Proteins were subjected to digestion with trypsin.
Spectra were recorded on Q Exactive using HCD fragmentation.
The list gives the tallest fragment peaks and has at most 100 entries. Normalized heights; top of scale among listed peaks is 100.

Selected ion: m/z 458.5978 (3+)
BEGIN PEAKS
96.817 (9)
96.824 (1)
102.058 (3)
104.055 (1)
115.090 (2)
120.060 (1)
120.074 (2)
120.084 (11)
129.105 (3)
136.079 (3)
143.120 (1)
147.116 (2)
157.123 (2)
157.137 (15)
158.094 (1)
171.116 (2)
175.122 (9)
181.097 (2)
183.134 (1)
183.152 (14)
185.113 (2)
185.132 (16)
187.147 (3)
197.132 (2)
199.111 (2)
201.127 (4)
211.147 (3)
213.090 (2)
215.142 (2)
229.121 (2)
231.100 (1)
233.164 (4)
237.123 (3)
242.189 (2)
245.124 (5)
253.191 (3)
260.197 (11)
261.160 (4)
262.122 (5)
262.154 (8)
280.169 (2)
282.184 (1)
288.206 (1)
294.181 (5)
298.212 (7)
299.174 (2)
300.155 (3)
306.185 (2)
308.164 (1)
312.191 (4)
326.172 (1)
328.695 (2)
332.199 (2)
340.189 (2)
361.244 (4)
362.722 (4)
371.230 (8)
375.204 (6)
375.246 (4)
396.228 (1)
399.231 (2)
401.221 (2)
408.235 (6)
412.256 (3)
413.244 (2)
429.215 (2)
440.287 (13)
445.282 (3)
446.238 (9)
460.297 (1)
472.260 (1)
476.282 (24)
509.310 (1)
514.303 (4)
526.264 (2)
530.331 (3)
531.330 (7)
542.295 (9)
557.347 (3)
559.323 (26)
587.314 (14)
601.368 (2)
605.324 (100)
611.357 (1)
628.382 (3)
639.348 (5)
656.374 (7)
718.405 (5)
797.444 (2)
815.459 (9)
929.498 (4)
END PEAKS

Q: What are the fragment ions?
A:
mz,ion
175.122,y1
262.154,y2
476.282,y4
605.324,y5
718.405,y6
815.459,y7
408.235,y7^2+
929.498,y8
185.132,b2
298.212,b3
445.282,b4
559.323,b5
656.374,b6
158.094,y1-NH3
245.124,y2-NH3
587.314,y5-H2O
797.444,y7-H2O
399.231,y7-H2O^2+
542.295,b5-NH3
639.348,b6-NH3
157.137,a2
531.330,a5
628.382,a6
233.164,int. LF-CO
261.160,int. LF
332.199,int. ALF
375.204,int. LFN
446.238,int. ALFN
120.084,immonium F

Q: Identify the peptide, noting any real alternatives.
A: IALFNPIETISR
Match probability: 99%
Also possible: none in contention

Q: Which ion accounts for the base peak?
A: The peak at m/z 605.324 is the ion y5, which here means the last 5 residues (ETISR), charge 1+.